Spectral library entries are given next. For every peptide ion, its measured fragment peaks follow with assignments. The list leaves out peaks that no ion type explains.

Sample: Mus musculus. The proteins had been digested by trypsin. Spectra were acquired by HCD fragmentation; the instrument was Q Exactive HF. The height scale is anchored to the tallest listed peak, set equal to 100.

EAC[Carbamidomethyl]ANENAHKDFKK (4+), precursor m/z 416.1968
129.1020=100.00 <y1-H2O>
133.0427=76.66 <imm(C(cam))>
147.1124=35.64 <y1>
343.1065=35.42 <b3-H2O>
183.0762=27.25 <b2-H2O>
110.0713=25.93 <imm(H)>
102.0552=23.05 <a1>
130.0860=21.80 <y1-NH3>
173.0920=13.10 <a2>
211.6409=12.85 <y3^2>
422.2760=12.48 <y3>
120.0806=8.83 <imm(F)>
537.3036=8.53 <y4>
615.8127=7.42 <y10^2>
275.2073=7.26 <y2>
665.3978=7.12 <y5>
549.7826=6.68 <y9-H2O^2>
607.3049=5.92 <y10-NH3^2>
519.2901=5.75 <y4-H2O>
346.1164=5.07 <internal C[Carbamidomethyl]AN>
494.2704=4.62 <y8^2>
361.1160=4.35 <b3>
201.0863=4.27 <b2>
401.7332=4.21 <y6^2>
802.4553=4.18 <y6>
651.3298=3.71 <y11^2>
559.2910=3.60 <y9^2 13C>
257.1971=3.52 <y2-H2O>
558.7894=3.11 <y9^2>
437.2501=3.11 <y7^2>
P(correct): 99%

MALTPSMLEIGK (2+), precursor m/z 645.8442
874.4675=100.00 <y8>
203.0843=88.72 <b2>
175.0896=51.56 <a2>
129.1020=38.77 <y1-H2O>
316.1679=38.43 <b3>
104.0530=31.35 <imm(M)>
975.5141=27.56 <y9>
558.2575=24.84 <internal PSMLE>
437.7382=22.31 <y8^2>
417.2159=17.87 <b4>
204.1339=14.83 <y2>
147.1124=13.40 <y1>
671.3433=13.02 <internal PSMLEI>
777.4113=12.62 <y7>
1088.5913=12.57 <y10>
317.2177=11.44 <y3>
446.2586=10.97 <y4>
286.1754=10.82 <internal ALT>
559.3491=9.20 <y5>
130.0857=8.07 <y1-NH3>
399.2083=7.18 <b4-H2O>
102.0553=6.74 <imm(E)>
P(correct): 99%